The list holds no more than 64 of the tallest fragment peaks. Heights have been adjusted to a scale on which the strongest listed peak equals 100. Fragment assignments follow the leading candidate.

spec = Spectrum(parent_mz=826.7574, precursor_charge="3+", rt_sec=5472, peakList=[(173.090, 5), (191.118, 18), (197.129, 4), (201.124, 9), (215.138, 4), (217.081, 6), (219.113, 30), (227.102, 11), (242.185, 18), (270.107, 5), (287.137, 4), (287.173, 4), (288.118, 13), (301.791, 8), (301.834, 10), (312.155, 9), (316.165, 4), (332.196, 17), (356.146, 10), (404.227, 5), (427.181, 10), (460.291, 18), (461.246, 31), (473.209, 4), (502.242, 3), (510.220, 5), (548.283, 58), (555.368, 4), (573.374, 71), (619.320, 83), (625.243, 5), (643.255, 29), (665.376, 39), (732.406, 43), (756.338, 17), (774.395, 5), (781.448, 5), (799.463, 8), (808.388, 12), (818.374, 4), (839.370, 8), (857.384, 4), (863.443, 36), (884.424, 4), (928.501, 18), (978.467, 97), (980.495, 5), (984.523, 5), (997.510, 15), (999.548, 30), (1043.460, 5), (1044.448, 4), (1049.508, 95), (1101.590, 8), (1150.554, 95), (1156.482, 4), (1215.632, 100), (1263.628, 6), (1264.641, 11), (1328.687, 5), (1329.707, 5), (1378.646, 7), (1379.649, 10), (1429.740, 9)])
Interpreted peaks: 404.23 -> y3, 461.25 -> y4, 548.28 -> y5, 619.32 -> y6, 732.41 -> y7, 863.44 -> y8, 978.47 -> y9, 1049.51 -> y10, 1150.55 -> y11, 1263.63 -> y12, 1378.65 -> y13, 219.11 -> b2, 332.20 -> b3, 460.29 -> b4, 573.37 -> b5, 799.46 -> b7, 928.50 -> b8, 999.55 -> b9, 1215.63 -> b11, 1328.69 -> b12, 1429.74 -> b13, 316.17 -> y2-NH3, 555.37 -> b5-H2O, 781.45 -> b7-H2O, 191.12 -> a2, 173.09 -> internal AT, 197.13 -> internal LT-H2O, 215.14 -> internal LT, 217.08 -> internal TD, 227.10 -> internal PE, 242.19 -> internal LK, 270.11 -> internal ATD-H2O, 287.14 -> internal ASGA, 288.12 -> internal ATD, 356.15 -> internal PEE, 427.18 -> internal PEEA, 643.26 -> internal PEEATD, 1379.65 -> y13 M+1
Match: FALKIPEEATDLTADMIASGAWK 0.99
Monoisotopic mass: 2477.2512 Da | Backbone bonds with an ion: 18 of 22 | From protein: Phenylalanine--tRNA ligase alpha subunit (SMACR_09396, A0A8S8ZH54) | Position in protein: 187-209 | Taxon: Sordaria macrospora | Measured neutral mass: 2477.250 Da | Order not shown by the fragments: F1-A2, P6-E7, A21-K23

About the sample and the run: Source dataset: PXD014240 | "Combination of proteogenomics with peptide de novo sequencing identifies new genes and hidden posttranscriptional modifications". The biological source of the sample is Sordaria macrospora. Digested with trypsin.